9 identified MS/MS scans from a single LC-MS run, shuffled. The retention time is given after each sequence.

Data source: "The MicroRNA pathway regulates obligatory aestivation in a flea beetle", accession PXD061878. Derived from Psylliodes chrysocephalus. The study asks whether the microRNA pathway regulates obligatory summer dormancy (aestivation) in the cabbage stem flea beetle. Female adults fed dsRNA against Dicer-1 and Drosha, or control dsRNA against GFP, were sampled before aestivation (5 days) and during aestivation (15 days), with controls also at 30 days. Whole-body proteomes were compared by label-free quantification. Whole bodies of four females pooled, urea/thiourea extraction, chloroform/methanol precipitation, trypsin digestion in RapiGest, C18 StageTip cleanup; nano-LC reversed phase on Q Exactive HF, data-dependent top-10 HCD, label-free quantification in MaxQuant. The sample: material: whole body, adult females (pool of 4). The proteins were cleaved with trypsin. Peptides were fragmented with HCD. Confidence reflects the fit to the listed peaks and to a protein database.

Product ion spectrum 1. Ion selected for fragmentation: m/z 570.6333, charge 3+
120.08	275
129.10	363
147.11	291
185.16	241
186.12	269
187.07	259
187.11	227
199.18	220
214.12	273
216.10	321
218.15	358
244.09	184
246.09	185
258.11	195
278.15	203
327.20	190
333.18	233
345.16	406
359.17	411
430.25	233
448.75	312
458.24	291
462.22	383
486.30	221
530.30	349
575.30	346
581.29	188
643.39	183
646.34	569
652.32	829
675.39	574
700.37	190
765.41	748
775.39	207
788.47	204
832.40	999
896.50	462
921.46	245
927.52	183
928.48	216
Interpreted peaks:
147.11 y1 +K
218.15 y2 +A
333.18 y3 +D
462.22 y4 +E
575.30 y5 +I
646.34 y6 +A
775.39 y7 +E
832.40 y8 +G
581.29 b5
652.32 b6 +A
765.41 b7 +L
129.10 y1-H2O
258.11 int. GEA
Peptide: LMHQAALLGEAIEDAK
Match probability: 0.99
tR = 44.1 min

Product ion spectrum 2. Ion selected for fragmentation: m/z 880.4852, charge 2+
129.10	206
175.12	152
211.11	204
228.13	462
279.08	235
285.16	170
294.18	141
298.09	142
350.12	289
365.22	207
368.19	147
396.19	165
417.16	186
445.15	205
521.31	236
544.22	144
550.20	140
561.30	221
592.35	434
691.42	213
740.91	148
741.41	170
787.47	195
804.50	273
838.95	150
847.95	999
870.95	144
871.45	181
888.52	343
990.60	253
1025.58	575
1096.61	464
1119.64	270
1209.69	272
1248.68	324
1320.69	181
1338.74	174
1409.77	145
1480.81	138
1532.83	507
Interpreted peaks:
294.18 y2 +FK
365.22 y3 +A
521.31 y5 +GV
592.35 y6 +A
691.42 y7 +V
804.50 y8 +L
990.60 y10 +SV
1119.64 y11 +E
1248.68 y12 +E
1532.83 y16
228.13 b2 +VQ
285.16 b3 +G
129.10 y1-H2O
787.47 y8-NH3
211.11 b2-NH3
Peptide: VQGGGLEESVLVAGVAFK
Match probability: 0.99
Looks chimeric with: M(ox)MAAELAHTLLSLGER (2+, m/z 879.95): y1 175.12, b2 279.08, b3 350.12, y5 561.30, y8 888.52, y9 1025.58, y10 1096.61, y11 1209.69, y12 1338.74, y13 1409.77, y14 1480.81
tR = 64.7 min

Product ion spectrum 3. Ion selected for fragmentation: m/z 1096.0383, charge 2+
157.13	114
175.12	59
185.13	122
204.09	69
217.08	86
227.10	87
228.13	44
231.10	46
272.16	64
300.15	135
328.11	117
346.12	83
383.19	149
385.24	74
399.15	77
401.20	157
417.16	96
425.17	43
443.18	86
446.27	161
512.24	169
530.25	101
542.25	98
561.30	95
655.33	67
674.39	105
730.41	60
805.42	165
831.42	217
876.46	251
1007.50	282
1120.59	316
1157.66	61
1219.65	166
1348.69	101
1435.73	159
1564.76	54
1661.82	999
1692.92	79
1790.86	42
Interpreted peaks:
175.12 y1 +R
446.27 y4 +SLA
561.30 y5 +D
674.39 y6 +L
805.42 y7 +M
876.46 y8 +A
1007.50 y9 +M
1120.59 y10 +L
1219.65 y11 +V
1348.69 y12 +E
1435.73 y13 +S
1564.76 y14 +E
1661.82 y15 +P
831.42 y15^2+
1790.86 y16 +E
185.13 b2 +AI
300.15 b3 +D
401.20 b4 +T
530.25 b5 +E
383.19 b4-H2O
512.24 b5-H2O
157.13 a2
272.16 a3
217.08 int. DT
227.10 int. EP
231.10 int. TE
328.11 int. DTE-H2O
346.12 int. DTE
443.18 int. DTEP
542.25 int. PESEV
Peptide: AIDTEPESEVLMAMLDSLAR
Match probability: 0.99
tR = 90.7 min

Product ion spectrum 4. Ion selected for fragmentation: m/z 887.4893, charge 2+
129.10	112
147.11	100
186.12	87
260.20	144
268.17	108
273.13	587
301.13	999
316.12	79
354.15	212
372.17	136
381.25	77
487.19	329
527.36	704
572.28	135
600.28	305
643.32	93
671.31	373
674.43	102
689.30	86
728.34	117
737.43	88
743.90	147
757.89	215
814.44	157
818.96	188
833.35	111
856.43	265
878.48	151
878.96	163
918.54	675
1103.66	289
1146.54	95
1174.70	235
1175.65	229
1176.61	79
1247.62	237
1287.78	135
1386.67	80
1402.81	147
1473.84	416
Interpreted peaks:
147.11 y1 +K
260.20 y2 +I
527.36 y5 +PGL
918.54 y8 +PFF
1103.66 y10 +GK
1174.70 y11 +A
1287.78 y12 +L
1402.81 y13 +D
1473.84 y14 +A
737.43 y14^2+
818.96 y15^2+ +Y
301.13 b2 +HY
372.17 b3 +A
487.19 b4 +D
600.28 b5 +L
671.31 b6 +A
728.34 b7 +G
856.43 b8 +K
1247.62 b11 +PFF
757.89 b14^2+ +PGL
814.44 b15^2+ +I
129.10 y1-H2O
354.15 b3-H2O
273.13 a2
572.28 a5
643.32 a6
878.48 precursor-H2O^2+
186.12 int. GK
268.17 int. PGL
381.25 int. PGLI
Peptide: HYADLAGKPFFPGLIK
Match probability: 0.99
tR = 48.5 min

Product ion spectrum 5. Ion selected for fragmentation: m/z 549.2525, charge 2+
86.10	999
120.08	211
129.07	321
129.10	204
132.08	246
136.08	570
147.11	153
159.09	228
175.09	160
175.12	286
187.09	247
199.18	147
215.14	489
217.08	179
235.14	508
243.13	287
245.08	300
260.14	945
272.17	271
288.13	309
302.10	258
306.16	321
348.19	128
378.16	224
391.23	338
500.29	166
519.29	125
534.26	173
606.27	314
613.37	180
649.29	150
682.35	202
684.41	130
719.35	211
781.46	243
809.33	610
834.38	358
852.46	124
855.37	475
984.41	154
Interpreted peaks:
175.12 y1 +R
306.16 y2 +M
855.37 y7
984.41 y8 +E
243.13 b2 +IE
215.14 a2
378.16 int. EFT
86.10 immonium L/I
120.08 immonium F
Peptide: IEGEFTDMR
Match probability: 0.98
Looks chimeric with: TWC(cam)DWNSK (2+, m/z 548.73): y1 147.11, b2 288.13, y3 348.19, y4 534.26, y5 649.29, y6 809.33
tR = 28.0 min

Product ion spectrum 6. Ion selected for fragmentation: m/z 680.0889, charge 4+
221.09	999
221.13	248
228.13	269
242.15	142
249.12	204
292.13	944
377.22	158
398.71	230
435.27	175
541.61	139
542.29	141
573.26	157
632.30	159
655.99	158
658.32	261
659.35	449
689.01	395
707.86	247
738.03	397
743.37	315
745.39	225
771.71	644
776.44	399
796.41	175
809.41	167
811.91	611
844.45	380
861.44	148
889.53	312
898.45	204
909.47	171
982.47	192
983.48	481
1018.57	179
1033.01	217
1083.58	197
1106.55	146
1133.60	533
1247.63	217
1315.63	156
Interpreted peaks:
659.35 y7
796.41 y8 +H
398.71 y8^2+
982.47 y10 +GE
1315.63 y13 +GLY
658.32 y13^2+
707.86 y14^2+ +V
743.37 y15^2+ +A
811.91 y16^2+ +H
541.61 y16^3+
861.44 y17^2+ +V
983.48 y19^2+ +DE
655.99 y19^3+
1033.01 y20^2+ +V
689.01 y20^3+
1106.55 y21^2+ +F
738.03 y21^3+
771.71 y22^3+ +T
809.41 y23^3+ +L
221.09 b2 +YG
292.13 b3 +A
221.13 int. TF-CO
242.15 int. GAL
249.12 int. TF
Peptide: YGALTFVDEVHAVGLYGEHGAGIGER
Match probability: 0.99
Looks chimeric with: INDELNNLFLR (2+, m/z 680.87): b2 228.13, y3 435.27, y6 776.44, y8 1018.57, y9 1133.60, y10 1247.63
tR = 59.1 min

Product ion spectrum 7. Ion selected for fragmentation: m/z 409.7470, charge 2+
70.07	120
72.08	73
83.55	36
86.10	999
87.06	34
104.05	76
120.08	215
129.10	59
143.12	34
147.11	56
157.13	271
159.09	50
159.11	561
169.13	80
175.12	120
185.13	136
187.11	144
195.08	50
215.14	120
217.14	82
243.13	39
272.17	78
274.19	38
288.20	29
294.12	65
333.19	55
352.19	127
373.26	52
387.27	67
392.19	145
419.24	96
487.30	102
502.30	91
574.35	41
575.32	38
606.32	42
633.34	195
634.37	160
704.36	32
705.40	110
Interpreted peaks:
175.12 y1 +R
274.19 y2 +V
373.26 y3 +V
487.30 y4 +N
634.37 y5 +F
705.40 y6 +A
185.13 b2 +LA
157.13 a2
72.08 immonium V
86.10 immonium L/I
87.06 immonium N
120.08 immonium F
Peptide: LAFNVVR
Match probability: 0.99
tR = 32.2 min

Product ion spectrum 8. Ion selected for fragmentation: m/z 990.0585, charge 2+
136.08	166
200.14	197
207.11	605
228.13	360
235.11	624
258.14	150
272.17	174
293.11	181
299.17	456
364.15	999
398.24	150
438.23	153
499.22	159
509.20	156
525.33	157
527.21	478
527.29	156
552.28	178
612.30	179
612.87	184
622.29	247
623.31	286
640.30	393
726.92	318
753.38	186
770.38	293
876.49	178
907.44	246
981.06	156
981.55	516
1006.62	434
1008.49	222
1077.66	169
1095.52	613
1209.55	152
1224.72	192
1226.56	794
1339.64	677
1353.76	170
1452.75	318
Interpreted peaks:
272.17 y2 +PR
525.33 y4 +PR
1006.62 y9
1077.66 y10 +A
1224.72 y11 +F
612.87 y11^2+
1353.76 y12 +E
726.92 y13^2+ +V
876.49 y16^2+ +AVE
228.13 b2 +NI
299.17 b3 +A
398.24 b4 +V
527.29 b5 +E
200.14 a2
981.06 precursor-H2O^2+
981.55 precursor-NH3^2+
Peptide: NIAVEVEFAPVVSVPRPR
Match probability: 0.99
tR = 58.6 min

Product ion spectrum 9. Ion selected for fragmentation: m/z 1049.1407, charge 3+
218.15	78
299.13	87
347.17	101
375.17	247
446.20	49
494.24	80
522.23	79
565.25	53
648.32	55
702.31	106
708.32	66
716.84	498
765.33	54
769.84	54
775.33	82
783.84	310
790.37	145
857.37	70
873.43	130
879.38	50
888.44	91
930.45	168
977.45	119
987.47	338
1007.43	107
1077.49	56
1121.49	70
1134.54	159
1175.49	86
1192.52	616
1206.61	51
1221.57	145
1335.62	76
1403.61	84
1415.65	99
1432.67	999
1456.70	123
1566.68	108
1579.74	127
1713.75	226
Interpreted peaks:
218.15 y2 +AK
648.32 y6
873.43 y8 +PQ
930.45 y9 +G
987.47 y10 +G
494.24 y10^2+
1134.54 y11 +F
1221.57 y12 +S
1335.62 y13 +N
1432.67 y14 +P
716.84 y14^2+
1579.74 y15 +F
790.37 y15^2+
977.45 y18^2+ +PNY
765.33 b7
879.38 b8 +N
1007.43 b9 +Q
1121.49 b11 +GG
1192.52 b12 +A
1403.61 b14 +PN
702.31 b14^2+
1566.68 b15 +Y
783.84 b15^2+
1713.75 b16 +F
857.37 b16^2+
1415.65 y14-NH3
708.32 y14-NH3^2+
1175.49 b12-NH3
775.33 b15-NH3^2+
299.13 int. PNS
375.17 int. PNY
446.20 int. APNY
522.23 int. PNYF
Peptide: DGPMNIHNQGGAPNYFPNSFGGPQSDEVAK
Match probability: 0.99
tR = 51.8 min